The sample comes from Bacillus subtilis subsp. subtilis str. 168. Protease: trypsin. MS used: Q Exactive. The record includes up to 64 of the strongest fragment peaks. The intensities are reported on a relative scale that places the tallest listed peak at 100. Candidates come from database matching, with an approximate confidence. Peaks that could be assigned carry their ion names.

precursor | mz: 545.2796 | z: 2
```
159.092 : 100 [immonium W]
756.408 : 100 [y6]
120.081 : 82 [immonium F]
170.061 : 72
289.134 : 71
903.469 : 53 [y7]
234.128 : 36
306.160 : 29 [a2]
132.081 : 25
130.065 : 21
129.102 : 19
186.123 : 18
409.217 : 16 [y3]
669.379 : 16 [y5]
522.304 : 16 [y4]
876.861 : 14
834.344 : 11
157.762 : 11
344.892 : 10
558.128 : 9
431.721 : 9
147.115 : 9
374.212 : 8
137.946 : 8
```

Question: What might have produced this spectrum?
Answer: WFSFLFSR
Est. probability: 0.99
Other candidates: none

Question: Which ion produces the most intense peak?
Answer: m/z 159.092 is labelled immonium W, which refers to the immonium ion of tryptophan.